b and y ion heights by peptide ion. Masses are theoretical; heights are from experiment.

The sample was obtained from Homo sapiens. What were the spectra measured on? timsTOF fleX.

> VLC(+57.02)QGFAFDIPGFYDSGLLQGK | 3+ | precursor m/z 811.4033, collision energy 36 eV
> (980.505,1000) (y9)
> (1038.471,718) (b9)
> (1151.555,605) (b10)
> (923.444,557) (b8)
> (966.481,516) (y18^2+)
> (1030.510,403) (y19^2+)
> (817.441,395) (y8)
> (864.436,266) (y16^2+)
> (1127.573,226) (y10)
> (1184.595,177) (y11)
> (776.376,169) (b7)

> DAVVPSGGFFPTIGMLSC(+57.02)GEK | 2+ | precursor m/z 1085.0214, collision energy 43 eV
> (994.470,1000) (y9)
> (1288.657,977) (b13)
> (1074.526,651) (b11)
> (977.473,256) (b10)
> (881.386,233) (y8)

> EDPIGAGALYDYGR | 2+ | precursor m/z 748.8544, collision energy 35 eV
> (1042.495,1000) (y10)
> (914.437,931) (y8)
> (640.294,862) (b7)
> (985.474,431) (y9)
> (987.478,207) (b10)

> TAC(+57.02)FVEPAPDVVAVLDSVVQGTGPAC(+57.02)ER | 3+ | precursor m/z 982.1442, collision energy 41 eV
> (986.494,1000) (y19^2+)
> (879.446,720) (y17^2+)
> (975.431,347) (y9)
> (847.373,147) (y8)
> (1074.500,133) (y10)

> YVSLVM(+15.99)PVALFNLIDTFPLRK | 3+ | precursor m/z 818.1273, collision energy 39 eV
> (1095.621,1000) (y19^2+)
> (946.029,721) (y16^2+)
> (976.517,656) (b9)
> (989.578,606) (y8)
> (995.563,558) (y17^2+)
> (774.451,492) (y13^2+)
> (1089.601,410) (b10)
> (709.359,164) (b6)

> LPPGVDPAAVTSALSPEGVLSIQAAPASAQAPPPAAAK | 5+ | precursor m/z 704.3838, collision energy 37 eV
> (1008.547,1000) (y11)
> (818.441,896) (b9)
> (1018.557,746) (b11)
> (917.509,687) (b10)
> (1176.637,627) (y13)
> (1176.626,433) (b13)

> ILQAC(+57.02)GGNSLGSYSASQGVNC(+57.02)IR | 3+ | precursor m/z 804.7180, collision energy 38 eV
> (1014.504,1000) (b10)
> (913.926,628) (y18^2+)
> (933.457,612) (y8)
> (1071.525,566) (b11)
> (1004.494,488) (y9)
> (1091.526,426) (y10)
> (1093.489,326) (y21^2+)
> (993.941,318) (y19^2+)
> (846.425,264) (y7)
> (1158.557,256) (b12)
> (1029.460,217) (y20^2+)
> (901.420,85) (b9)

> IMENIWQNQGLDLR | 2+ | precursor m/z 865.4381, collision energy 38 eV
> (943.496,1000) (y8)
> (915.439,775) (b7)
> (1485.745,612) (y12)
> (1129.575,408) (y9)
> (815.437,265) (y7)

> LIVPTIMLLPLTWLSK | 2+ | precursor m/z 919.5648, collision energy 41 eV
> (1070.661,1000) (y9)
> (994.637,919) (b9)
> (957.577,726) (y8)
> (844.493,709) (y7)
> (1204.774,661) (b11)
> (1201.701,484) (y10)
> (768.469,323) (b7)